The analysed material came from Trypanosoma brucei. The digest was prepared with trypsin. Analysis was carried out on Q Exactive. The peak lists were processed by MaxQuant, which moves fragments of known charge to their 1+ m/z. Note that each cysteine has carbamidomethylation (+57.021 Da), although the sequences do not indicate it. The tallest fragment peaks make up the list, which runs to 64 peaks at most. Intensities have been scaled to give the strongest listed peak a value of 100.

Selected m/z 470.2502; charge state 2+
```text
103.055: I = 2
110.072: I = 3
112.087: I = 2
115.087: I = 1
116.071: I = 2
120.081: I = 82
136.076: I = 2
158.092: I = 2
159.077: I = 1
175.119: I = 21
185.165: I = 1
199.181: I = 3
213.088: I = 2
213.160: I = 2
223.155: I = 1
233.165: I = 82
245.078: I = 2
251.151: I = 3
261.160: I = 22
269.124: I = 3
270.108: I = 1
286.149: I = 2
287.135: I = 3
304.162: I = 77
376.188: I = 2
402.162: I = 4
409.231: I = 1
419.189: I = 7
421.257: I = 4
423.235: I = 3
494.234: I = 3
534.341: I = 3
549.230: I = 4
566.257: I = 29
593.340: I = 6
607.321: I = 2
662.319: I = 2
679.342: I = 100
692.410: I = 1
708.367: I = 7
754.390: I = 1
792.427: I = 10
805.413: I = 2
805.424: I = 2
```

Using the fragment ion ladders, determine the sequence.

The precursor, m/z 470.2502 with charge state 2+, has neutral mass 938.486 Da.

y series, C-terminal end first, starting from the mass of water plus a proton (19.018):
y1 175.119: +156.101 = R
y2 304.162: +129.043 = E
y3 419.189: +115.027 = D
y4 566.257: +147.068 = F
y5 679.342: +113.085 = L/I
y6 792.427: +113.085 = L/I
Interval from the last y ion to the full peptide (MH+): 147.07 = F

FIIFDER is the matched peptide, and its calculated mass is 938.486 Da. Note that the steps do not separate L from I.

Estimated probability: 0.99
Annotated peaks:
112.087: immonium R-NH3
120.081: immonium F
158.092: y1-NH3
175.119: y1
233.165: a2
245.078: internal DE
261.160: b2
286.149: y2-H2O
287.135: y2-NH3
304.162: y2
376.188: internal IFD
402.162: y3-NH3
419.189: y3
549.230: y4-NH3
566.257: y4
662.319: y5-NH3
679.342: y5
792.427: y6